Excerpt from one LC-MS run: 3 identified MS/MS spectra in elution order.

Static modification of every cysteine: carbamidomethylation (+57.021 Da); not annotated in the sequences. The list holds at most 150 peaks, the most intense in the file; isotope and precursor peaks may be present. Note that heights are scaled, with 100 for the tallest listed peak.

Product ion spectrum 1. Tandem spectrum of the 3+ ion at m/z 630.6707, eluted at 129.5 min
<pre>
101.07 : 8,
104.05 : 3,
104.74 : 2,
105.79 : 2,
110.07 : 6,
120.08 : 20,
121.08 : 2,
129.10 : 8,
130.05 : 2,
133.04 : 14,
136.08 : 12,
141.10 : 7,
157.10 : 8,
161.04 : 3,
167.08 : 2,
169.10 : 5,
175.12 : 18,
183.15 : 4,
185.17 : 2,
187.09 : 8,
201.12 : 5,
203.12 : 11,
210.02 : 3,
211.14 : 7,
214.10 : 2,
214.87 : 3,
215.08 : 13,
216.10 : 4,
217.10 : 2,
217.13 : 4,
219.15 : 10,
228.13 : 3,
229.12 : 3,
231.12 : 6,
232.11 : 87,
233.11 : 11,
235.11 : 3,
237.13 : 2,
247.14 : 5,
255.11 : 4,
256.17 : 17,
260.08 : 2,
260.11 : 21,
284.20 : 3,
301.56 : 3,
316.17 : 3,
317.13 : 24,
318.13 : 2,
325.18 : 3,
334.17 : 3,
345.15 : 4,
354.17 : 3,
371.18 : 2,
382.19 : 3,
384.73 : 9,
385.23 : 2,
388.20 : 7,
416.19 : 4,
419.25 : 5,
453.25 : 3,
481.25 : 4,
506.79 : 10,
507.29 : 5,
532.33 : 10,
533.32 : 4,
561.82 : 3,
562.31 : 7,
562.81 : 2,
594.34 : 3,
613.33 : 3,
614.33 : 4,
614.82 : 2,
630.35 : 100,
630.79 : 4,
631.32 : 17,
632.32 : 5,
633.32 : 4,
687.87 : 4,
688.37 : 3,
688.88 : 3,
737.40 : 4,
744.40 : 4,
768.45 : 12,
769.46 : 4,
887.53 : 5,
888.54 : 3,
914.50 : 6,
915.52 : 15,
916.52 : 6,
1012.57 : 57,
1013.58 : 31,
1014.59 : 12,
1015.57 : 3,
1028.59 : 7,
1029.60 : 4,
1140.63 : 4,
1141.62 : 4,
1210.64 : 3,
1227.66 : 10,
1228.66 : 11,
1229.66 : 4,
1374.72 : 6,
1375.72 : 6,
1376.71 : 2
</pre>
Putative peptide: CVGVVFSQPFHVLMIR as its M+1 isotope (prob. 0.99)
Formula: C87H137N23O20S2 | Explained intensity: 64% | Bonds covered: 12 of 15 | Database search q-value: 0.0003 | Protein: Uncharacterized protein (DPMN_045064, A0A9D4HX05) | Residues the ladder does not order: C1-V2, H11-V12, M14-I15
Peaks accounted for: 101.07 [imm Q]; 104.05 [imm M]; 110.07 [imm H]; 120.08 [imm F]; 121.08 [imm F iso1]; 129.10 [internal VG-CO]; 133.04 [a1]; 157.10 [internal VG]; 175.12 [y1]; 216.10 [internal SQ]; 217.10 [internal FS-H2O]; 219.15 [internal VF-CO]; 232.11 [a2]; 233.11 [a2 iso1]; 235.11 [internal FS]; 237.13 [internal HV]; 247.14 [internal VF]; 256.17 [internal VGV]; 260.11 [b2]; 316.17 [internal VFS-H2O]; 317.13 [b3]; 318.13 [b3 iso1]; 334.17 [internal VFS]; 382.19 [internal PFH]; 384.73 [y6(2+)]; 385.23 [y6(2+) iso1]; 388.20 [a4]; 416.19 [b4]; 419.25 [y3]; 481.25 [internal PFHV]; 506.79 [y8(2+)]; 507.29 [y8(2+) iso1]; 532.33 [y4]; 562.31 [y9-NH3(2+)]; 562.81 [y9-NH3(2+) iso1]; 594.34 [internal PFHVL]; 614.33 [y10(2+)]; 687.87 [y11(2+)]; 688.37 [y11(2+) iso1]; 688.88 [y11(2+) iso2]; 737.40 [y12(2+)]; 768.45 [y6]; 769.46 [y6 iso1]; 915.52 [y7]; 916.52 [y7 iso1]; 1012.57 [y8]; 1013.58 [y8 iso1]; 1014.59 [y8 iso2]; 1140.63 [y9]; 1141.62 [y9 iso1]; 1210.64 [y10-NH3]; 1227.66 [y10]; 1228.66 [y10 iso1]; 1229.66 [y10 iso2]; 1374.72 [y11]; 1375.72 [y11 iso1]

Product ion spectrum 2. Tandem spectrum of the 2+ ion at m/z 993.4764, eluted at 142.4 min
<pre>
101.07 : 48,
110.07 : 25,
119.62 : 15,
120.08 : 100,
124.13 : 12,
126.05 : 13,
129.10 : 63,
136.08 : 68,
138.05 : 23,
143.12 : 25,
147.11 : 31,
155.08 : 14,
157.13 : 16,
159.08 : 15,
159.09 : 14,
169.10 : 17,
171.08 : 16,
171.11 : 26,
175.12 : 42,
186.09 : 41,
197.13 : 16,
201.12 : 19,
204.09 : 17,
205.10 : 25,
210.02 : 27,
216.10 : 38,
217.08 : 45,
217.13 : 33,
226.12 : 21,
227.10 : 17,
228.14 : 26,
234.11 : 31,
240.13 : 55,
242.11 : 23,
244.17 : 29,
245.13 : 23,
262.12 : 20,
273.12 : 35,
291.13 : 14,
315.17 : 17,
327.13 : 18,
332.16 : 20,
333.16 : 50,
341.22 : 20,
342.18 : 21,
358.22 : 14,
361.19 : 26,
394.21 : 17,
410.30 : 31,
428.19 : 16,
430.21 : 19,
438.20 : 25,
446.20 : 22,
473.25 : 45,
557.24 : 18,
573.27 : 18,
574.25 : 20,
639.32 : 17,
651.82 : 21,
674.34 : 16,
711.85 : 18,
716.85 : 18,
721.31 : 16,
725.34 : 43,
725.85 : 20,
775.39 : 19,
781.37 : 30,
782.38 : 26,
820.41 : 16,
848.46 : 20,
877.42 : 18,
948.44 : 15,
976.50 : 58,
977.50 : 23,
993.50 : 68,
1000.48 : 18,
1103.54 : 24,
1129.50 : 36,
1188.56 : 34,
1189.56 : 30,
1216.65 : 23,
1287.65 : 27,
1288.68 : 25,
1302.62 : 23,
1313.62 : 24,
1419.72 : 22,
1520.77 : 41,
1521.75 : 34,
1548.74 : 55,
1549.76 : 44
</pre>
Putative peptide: SGPFGQVFRPDNFVFGQS (prob. 0.99)
Formula: C92H128N24O26 | Explained intensity: 38% | Bonds covered: 12 of 17 | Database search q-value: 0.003 | Peptide ends: one end was not made by the enzyme | Residues the ladder does not order: S1-P3, F4-G5, P10-D11, Q17-S18
Peaks accounted for: 101.07 [imm Q]; 120.08 [imm F]; 216.10 [y2-H2O]; 217.08 [y2-NH3]; 234.11 [y2]; 242.11 [b3]; 273.12 [y3-H2O]; 291.13 [y3]; 327.13 [internal PDN]; 333.16 [internal FGQ]; 361.19 [internal NFV]; 428.19 [b5-H2O]; 430.21 [internal PFGQ]; 438.20 [y4]; 446.20 [b5]; 557.24 [b6-NH3]; 573.27 [internal PDNFV]; 574.25 [b6]; 651.82 [b12(2+)]; 725.34 [b13(2+)]; 820.41 [b8]; 976.50 [b9]; 977.50 [b9 iso1]; 1188.56 [b11]; 1189.56 [b11 iso1]; 1302.62 [b12]; 1313.62 [y11]; 1520.77 [a14]; 1548.74 [b14]

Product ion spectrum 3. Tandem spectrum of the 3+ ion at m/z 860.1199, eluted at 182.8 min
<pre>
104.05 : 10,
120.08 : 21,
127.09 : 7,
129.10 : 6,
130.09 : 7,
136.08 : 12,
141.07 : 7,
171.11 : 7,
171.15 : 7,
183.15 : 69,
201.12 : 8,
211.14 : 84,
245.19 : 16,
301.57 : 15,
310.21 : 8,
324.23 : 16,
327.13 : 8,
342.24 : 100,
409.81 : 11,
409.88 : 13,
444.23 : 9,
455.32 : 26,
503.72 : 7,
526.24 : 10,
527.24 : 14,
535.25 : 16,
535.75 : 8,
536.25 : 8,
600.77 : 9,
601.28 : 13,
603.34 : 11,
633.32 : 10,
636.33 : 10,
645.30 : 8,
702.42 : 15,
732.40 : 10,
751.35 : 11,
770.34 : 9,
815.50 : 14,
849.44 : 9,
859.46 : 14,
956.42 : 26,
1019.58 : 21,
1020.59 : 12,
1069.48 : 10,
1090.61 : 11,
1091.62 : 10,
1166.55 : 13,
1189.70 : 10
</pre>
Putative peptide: EGVCAASLPTTMAVVAGFLVQNTLK as its M+1 isotope (prob. 0.90)
Formula: C113H189N29O35S2 | Explained intensity: 21% | Bonds covered: 6 of 24 | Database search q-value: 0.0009 | Protein: Ubiquitin-like modifier-activating enzyme 5 (DPMN_185405, A0A9D4DKB6) | Residues the ladder does not order: E1-V14, G17-F18, Q21-K25
Peaks accounted for: 104.05 [imm M]; 120.08 [imm F]; 129.10 [y1-H2O]; 130.09 [y1-NH3]; 603.34 [y5]; 702.42 [y6]; 770.34 [b8-H2O]; 815.50 [y7]; 1019.58 [y9]; 1020.59 [y9 iso1]; 1069.48 [b11-H2O]; 1090.61 [y10]; 1091.62 [y10 iso1]; 1189.70 [y11]

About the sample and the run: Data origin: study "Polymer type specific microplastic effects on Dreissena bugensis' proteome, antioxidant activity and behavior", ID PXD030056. The biological material was derived from Dreissena rostriformis bugensis. Conditions of this sample: material: digestive gland. Enzyme: trypsin. Spectra were acquired on Q Exactive HF-X.